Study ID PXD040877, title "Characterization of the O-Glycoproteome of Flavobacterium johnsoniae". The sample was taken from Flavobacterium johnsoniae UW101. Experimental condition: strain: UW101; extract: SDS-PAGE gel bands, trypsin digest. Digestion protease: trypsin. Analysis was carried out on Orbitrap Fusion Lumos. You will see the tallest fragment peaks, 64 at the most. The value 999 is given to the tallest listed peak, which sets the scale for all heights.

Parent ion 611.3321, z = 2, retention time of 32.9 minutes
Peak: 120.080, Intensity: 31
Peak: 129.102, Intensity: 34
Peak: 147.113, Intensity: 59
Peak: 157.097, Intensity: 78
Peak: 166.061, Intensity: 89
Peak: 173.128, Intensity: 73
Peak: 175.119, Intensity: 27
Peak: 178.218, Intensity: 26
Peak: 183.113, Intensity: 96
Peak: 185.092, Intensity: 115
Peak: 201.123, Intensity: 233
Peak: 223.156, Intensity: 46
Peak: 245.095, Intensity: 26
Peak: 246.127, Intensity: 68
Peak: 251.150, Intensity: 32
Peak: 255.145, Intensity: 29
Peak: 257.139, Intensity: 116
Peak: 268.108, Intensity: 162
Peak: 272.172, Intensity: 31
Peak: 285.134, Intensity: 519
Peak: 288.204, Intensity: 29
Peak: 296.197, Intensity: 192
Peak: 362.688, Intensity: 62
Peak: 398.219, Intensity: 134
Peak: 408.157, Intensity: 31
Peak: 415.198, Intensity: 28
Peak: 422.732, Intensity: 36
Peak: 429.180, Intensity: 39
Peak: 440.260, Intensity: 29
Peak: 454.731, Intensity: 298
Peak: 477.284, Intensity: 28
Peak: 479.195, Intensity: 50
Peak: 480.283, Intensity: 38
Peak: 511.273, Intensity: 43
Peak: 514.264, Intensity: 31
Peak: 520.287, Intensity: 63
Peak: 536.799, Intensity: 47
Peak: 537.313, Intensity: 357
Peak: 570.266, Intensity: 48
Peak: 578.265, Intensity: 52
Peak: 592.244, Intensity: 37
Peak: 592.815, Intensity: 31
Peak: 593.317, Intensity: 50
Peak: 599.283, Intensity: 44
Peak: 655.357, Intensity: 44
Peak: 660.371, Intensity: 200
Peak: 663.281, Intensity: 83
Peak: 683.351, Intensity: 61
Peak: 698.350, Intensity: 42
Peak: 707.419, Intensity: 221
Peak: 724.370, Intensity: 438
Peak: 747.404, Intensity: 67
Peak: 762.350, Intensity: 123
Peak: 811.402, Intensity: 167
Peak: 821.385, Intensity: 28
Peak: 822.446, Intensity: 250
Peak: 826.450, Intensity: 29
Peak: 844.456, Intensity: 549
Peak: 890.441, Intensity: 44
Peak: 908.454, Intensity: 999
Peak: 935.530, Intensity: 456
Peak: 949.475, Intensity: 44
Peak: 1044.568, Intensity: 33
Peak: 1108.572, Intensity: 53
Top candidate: ISIPSPM(ox)YAVK, near certain
Modifications: oxidation on M7; Calculated mass: 1220.6475 Da; Precursor error: +1.8 ppm; Bonds covered: 7 of 10; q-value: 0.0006; Protein: VWFA domain-containing protein (Fjoh_2058, A5FI82); Protein positions: 1378-1388; Protein's organism: Flavobacterium johnsoniae; Stretches of unproven order: P6-M7, Y8-V10
Peaks accounted for: y1-H2O at 129.102 | y1 at 147.113 | a2 at 173.128 | b2-H2O at 183.113 | b2 at 201.123 | b3-H2O at 296.197 | y6^2+ at 362.688 | internal PM(ox)Y at 408.157 | y8-CH4SO^2+ at 422.732 | internal PSPM(ox) at 429.180 | y8^2+ at 454.731 | internal PM(ox)YA at 479.195 | y4 at 480.283 | y9^2+ at 511.273 | internal PM(ox)YAV at 578.265 | internal PSPM(ox)Y at 592.244 | y6-CH4SO at 660.371 | internal PSPM(ox)YA at 663.281 | y6 at 724.370 | y7-CH4SO at 747.404 | y7 at 811.402 | y8-CH4SO at 844.456 | y8-H2O at 890.441 | y8 at 908.454 | y10-CH4SO at 1044.568 | y10 at 1108.572
Further peaks fit a co-eluting peptide: FHLDGIPPAPR [z=2] - y1 at 175.119 | y2 at 272.172 | b2 at 285.134 | b3 at 398.219 | y4 at 440.260 | y5 at 537.313 | b5 at 570.266 | b6 at 683.351 | y7 at 707.419 | y8 at 822.446 | y9 at 935.530